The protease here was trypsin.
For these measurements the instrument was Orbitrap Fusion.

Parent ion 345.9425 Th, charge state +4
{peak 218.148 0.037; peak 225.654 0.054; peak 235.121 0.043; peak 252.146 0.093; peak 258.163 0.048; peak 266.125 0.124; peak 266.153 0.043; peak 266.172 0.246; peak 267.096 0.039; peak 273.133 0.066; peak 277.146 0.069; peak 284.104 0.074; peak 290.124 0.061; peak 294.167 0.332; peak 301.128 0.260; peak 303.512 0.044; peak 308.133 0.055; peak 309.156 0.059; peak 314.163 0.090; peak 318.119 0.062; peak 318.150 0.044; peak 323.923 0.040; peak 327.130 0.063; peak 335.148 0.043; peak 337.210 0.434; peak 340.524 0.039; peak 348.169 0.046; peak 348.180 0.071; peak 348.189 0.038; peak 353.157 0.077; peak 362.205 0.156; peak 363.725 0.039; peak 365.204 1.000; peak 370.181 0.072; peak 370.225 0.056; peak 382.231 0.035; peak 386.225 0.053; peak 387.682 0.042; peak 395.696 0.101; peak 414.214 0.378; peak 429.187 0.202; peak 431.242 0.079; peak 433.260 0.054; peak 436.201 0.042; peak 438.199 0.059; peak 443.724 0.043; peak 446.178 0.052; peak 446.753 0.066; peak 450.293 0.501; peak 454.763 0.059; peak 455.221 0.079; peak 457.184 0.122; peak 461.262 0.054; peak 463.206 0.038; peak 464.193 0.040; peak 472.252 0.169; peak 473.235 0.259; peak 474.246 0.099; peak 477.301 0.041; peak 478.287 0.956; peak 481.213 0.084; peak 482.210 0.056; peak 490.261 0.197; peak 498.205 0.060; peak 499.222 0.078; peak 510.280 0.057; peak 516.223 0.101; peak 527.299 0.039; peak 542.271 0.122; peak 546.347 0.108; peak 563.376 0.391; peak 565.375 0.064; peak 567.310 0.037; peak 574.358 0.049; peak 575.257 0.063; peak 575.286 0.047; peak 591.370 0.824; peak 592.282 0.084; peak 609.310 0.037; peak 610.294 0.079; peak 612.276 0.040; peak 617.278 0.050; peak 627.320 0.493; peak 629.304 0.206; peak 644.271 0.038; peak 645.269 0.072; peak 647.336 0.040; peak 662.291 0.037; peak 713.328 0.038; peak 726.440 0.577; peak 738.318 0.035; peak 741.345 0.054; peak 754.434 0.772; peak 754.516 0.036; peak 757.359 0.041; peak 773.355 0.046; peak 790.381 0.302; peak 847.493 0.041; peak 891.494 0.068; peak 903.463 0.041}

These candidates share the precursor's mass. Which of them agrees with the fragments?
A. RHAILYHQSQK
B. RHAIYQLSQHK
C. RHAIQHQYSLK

A - RHAILYHQSQK. Series b and y, matched ions: 16 for A, 4 for B and 4 for C.

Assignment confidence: secure
Annotation: b6+++ at 252.146, int(HQ) at 266.125, a2 at 266.172, int(YH-CO) at 273.133, b2 at 294.167, int(YH) at 301.128, y5++ at 314.163, int(HQS-H2O) at 335.148, a3 at 337.210, b8+++ at 340.524, b3-NH3 at 348.180, int(HQS) at 353.157, y3 at 362.205, b3 at 365.204, y6++ at 395.696, int(LYH) at 414.214, int(YHQ) at 429.187, y7-NH3++ at 443.724, a4 at 450.293, b4-NH3 at 461.262, y4-H2O at 472.252, y4-NH3 at 473.235, b4 at 478.287, int(HQSQ) at 481.213, y4 at 490.261, b8++ at 510.280, int(ILYH) at 527.299, int(LYHQ) at 542.271, a5 at 563.376, b5 at 591.370, y5-H2O at 609.310, y5-NH3 at 610.294, y5 at 627.320, a6 at 726.440, b6 at 754.434, y6-NH3 at 773.355, y6 at 790.381, b7 at 891.494, y7 at 903.463